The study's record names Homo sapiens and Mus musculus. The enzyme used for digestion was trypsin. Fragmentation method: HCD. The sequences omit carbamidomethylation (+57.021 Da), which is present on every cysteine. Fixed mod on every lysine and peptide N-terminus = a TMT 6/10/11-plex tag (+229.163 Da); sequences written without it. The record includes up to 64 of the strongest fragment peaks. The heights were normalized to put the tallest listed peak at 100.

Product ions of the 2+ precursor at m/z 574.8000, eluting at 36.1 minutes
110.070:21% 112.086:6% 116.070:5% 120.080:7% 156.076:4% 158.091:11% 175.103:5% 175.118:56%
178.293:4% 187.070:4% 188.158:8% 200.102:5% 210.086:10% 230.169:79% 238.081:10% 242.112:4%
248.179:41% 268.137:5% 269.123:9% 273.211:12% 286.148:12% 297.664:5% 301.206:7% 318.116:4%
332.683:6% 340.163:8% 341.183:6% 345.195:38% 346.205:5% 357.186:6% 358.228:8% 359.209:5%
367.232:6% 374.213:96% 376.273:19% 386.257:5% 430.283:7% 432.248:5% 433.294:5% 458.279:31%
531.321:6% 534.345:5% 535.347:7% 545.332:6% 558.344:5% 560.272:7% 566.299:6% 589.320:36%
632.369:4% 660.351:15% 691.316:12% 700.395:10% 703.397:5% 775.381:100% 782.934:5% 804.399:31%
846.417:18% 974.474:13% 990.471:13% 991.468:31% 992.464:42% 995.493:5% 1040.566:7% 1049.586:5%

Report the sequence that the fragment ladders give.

The 2+ precursor ion, m/z 574.8000, has neutral mass 1147.585 Da.

Starting from water plus a proton (19.018), the y series reads from the C-terminus:
y1 175.118: +156.100 = R
y3 374.213: +199.095 = tentatively A + Q, order unknown
y5 560.272: +186.059 = tentatively A + D, or E + G, order unknown
y6 691.316: +131.044 = M
y7 804.399: +113.083 = L/I
Gap between the last y ion and the whole peptide (MH+): 344.19 = D with the terminal +229.16

b ladder as read from the N-terminus, with a proton (1.007) as the base:
b1 345.195: +344.188 = D with the terminal +229.16
b2 458.279: +113.084 = L/I
b3 589.320: +131.041 = M
b4 660.351: +71.031 = A
b5 775.381: +115.030 = D
b6 846.417: +71.036 = A
b7 974.474: +128.057 = Q
Delta (MH+ - H2O - last b): 156.11 = R

Spectrum assigned to DLMADAQR (calc. 1147.586 Da). These steps cannot tell L from I.

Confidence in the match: firm, 99%
Marked peaks: 175.118 (y1), 374.213 (y3), 560.272 (y5), 691.316 (y6), 804.399 (y7), 345.195 (b1), 458.279 (b2), 589.320 (b3), 660.351 (b4), 775.381 (b5), 846.417 (b6), 974.474 (b7), 158.091 (y1-17), 286.148 (y2-17), 357.186 (y3-17), 430.283 (a2), 187.070 (int(AD)), 200.102 (int(AQ)), 112.086 (imm. R-17), 230.169 (tag ion)